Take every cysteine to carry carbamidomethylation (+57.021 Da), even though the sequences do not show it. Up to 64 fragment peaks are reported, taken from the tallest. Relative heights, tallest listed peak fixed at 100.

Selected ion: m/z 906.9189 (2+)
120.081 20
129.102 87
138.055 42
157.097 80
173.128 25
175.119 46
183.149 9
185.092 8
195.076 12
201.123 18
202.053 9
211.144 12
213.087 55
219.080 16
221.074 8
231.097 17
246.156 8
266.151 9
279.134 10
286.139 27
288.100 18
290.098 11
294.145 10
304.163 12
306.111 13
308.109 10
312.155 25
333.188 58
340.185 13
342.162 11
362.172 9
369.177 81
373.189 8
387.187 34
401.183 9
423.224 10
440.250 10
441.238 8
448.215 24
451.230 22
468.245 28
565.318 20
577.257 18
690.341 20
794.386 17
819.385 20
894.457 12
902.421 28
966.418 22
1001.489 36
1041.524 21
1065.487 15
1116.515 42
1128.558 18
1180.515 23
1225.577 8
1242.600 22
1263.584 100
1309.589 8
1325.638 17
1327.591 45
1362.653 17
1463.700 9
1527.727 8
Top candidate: GVETVFDVM[+15.9949]ELEDSAR 99%
Elemental formula: C76H121N19O30S
Precursor error: -0.8 ppm
Explained intensity: 68%
Bond coverage: 14 of 15
Neutral mass: 1811.823 Da
Order not fixed by the main ion series: G1-V2
Identified fragments: immonium F (120.081); a2 (129.102); b2 (157.097); int TV-CO (173.128); y1 (175.119); int TV (201.123); int ET-H2O (213.087); int ET (231.097); y2 (246.156); b3 (286.139); y3 (333.188); int VFD (362.172); b4-H2O (369.177); b4 (387.187); y4 (448.215); b5-H2O (468.245); y5 (577.257); y6 (690.341); y7 (819.385); y8-CH4SO (902.421); y8 (966.418); y9-CH4SO (1001.489); y9 (1065.487); y10-CH4SO (1116.515); y10 (1180.515); y11-CH4SO (1263.584); y11 (1327.591); y12-CH4SO (1362.653); y13-CH4SO (1463.700)

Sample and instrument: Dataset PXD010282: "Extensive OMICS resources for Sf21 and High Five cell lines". Organisms in this study: Spodoptera frugiperda and Trichoplusia ni. The peptides result from digestion with trypsin. These are deconvoluted peaks, so an ion of higher charge, the precursor included, can appear at its 1+ m/z.